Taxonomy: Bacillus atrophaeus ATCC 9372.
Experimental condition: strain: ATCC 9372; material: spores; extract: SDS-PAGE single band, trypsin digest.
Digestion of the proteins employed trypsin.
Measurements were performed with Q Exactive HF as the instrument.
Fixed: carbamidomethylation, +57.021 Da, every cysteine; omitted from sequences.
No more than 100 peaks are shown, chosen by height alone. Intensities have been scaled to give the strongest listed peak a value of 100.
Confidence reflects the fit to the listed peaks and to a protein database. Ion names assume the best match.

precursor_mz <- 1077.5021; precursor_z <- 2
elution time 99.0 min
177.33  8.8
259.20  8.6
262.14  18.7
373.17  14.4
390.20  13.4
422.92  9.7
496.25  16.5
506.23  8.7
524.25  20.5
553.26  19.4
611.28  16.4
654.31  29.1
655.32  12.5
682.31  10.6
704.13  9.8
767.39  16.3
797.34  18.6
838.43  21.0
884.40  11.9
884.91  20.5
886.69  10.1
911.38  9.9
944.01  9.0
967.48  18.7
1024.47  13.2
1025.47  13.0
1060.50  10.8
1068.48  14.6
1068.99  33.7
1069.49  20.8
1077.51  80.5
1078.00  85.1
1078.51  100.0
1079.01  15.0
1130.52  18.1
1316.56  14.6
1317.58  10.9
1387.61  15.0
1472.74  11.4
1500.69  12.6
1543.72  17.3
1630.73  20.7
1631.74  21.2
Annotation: y2 +DK = 262.14 | y3 +Q = 390.20 | y4 +Y = 553.26 | y5 +T = 654.31 | y6 +L = 767.39 | y7 +A = 838.43 | y8 +E = 967.48 | y9 +Y = 1130.52 | y13 = 1543.72 | y14 +S = 1630.73 | y15 2+ +H = 884.40 | b5 = 524.25 | b6 +S = 611.28 | b7 +A = 682.31 | b8 +D = 797.34 | b9 +N = 911.38 | b10 +L = 1024.47 | b12 +YE = 1316.56 | b13 +A = 1387.61 | b14 +L = 1500.69 | y3-NH3 = 373.17 | b5-H2O = 506.23 | parent-H2O 2+ = 1068.48 | parent-NH3 2+ = 1068.99 | b10 M+1 = 1025.47 | parent-NH3 2+ M+1 = 1069.49 | b12 M+1 = 1317.58 | y14 M+1 = 1631.74
Peptide: GTLDHSADNLYEALTYQDK 99%
PTMs: none
Formula: C93H140N24O35
Bond coverage: 14 of 18
Source protein: Oligopeptidase F (BATR1942_03410, A0ABM5LV82)
Protein positions: 114-132
Taxon: Bacillus atrophaeus
Neutral mass: 2152.990 Da